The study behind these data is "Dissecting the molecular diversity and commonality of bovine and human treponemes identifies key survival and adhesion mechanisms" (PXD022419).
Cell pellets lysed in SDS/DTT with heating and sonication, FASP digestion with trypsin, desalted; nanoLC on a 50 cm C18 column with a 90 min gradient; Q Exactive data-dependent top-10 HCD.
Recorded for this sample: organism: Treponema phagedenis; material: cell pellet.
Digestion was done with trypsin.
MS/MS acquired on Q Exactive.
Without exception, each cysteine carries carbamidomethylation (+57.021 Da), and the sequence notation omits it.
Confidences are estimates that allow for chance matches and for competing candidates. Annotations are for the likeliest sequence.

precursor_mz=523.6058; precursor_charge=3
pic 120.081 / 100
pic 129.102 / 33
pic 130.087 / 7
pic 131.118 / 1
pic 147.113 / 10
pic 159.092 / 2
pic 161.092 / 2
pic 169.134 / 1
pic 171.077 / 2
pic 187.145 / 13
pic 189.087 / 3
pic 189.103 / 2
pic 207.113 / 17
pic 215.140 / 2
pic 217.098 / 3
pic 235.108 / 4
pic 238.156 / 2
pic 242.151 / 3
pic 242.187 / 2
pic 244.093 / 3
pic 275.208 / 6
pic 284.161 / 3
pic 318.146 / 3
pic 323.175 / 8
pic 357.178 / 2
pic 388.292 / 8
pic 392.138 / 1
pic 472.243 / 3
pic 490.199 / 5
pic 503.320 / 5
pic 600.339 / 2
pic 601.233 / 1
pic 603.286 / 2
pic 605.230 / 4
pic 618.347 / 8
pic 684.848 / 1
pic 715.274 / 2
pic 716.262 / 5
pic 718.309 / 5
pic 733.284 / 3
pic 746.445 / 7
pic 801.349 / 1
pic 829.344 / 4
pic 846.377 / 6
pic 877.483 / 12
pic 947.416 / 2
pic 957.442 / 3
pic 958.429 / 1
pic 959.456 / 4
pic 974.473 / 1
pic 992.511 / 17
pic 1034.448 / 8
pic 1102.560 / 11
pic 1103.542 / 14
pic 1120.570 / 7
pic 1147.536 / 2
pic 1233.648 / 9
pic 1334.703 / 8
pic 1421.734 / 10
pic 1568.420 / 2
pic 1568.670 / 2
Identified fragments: [(147.113, "y1"), (275.208, "y2"), (388.292, "y3"), (503.320, "y4"), (618.347, "y5"), (746.445, "y6"), (877.483, "y7"), (992.511, "y8"), (1120.570, "y9"), (1233.648, "y10"), (1334.703, "y11"), (1421.734, "y12"), (235.108, "b2"), (129.102, "y1-H2O"), (130.087, "y1-NH3"), (600.339, "y5-H2O"), (1102.560, "y9-H2O"), (1103.542, "y9-NH3"), (217.098, "b2-H2O"), (318.146, "b3-H2O"), (207.113, "a2"), (161.092, "int ST-CO"), (171.077, "int ST-H2O"), (187.145, "int TL-CO"), (189.087, "int ST"), (215.140, "int TL"), (242.151, "int LQ"), (242.187, "int IK"), (244.093, "int QD"), (357.178, "int LQD"), (472.243, "int KDDI"), (490.199, "int DMKD"), (120.081, "immonium F")]
First choice: FSTLQDMKDDIKK (prob. 99%)
PTMs: none
Elemental formula: C68H113N17O23S
Monoisotopic mass: 1567.7916 Da
Precursor error: +2.5 ppm
Explained intensity: 80%
Bond coverage: 12 of 12
Precursor neutral mass: 1567.796 Da
Order not fixed by the main ion series: none